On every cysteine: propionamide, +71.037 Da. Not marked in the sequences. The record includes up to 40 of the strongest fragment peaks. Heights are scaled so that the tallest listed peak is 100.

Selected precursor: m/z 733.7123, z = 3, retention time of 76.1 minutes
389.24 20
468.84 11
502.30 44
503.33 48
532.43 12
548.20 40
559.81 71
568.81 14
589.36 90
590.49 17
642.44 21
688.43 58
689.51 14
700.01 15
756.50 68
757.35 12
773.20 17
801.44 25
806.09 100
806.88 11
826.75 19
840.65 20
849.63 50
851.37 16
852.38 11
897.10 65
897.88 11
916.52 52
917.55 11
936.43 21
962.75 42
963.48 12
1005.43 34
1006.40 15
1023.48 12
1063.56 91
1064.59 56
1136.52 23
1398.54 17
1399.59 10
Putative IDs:
* M(ox)IDATPQYSIFDIVSILEK | 0.99
Formula: C100H159N21O32S; Matched intensity: 94%; Cleavages seen: 12 of 18; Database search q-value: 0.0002; Observed mass: 2198.115 Da
What each peak is:
ion	m/z
y3	389.24
b8++	468.84
y4	502.30
b9-H2O++	503.33
y9++	532.43
b5	548.20
b10-H2O++	559.81
b10++	568.81
y5	589.36
y5 13C	590.49
b11++	642.44
y6	688.43
y6 13C	689.51
b12++	700.01
b13++	756.50
b7	773.20
y7	801.44
b14++	806.09
y14++	826.75
b15-H2O++	840.65
b15++	849.63
b16-H2O++	897.10
y8	916.52
y8 13C	917.55
b8	936.43
b17++	962.75
b9-H2O	1005.43
b9-H2O 13C	1006.40
b9	1023.48
y9	1063.56
y9 13C	1064.59
b10	1136.52
b12	1398.54
b12 13C	1399.59

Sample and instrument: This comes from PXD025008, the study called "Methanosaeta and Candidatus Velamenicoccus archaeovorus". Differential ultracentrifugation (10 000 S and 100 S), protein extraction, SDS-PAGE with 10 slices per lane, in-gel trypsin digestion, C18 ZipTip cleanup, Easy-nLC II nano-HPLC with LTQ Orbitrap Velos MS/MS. Experimental condition: run type: fraction series; organism: Methanosaeta and Candidatus Velamenicoccus archaeovorus (enrichment culture); material: cells; medium: methanogenic medium with limonene as carbon source; extract: 10 000 S pellet (10kS cells); fraction: gel slice 02. Digested with trypsin. Spectra from LTQ Orbitrap Velos, fragmentation method CID. Expect fragment mass errors of up to 0.5 m/z.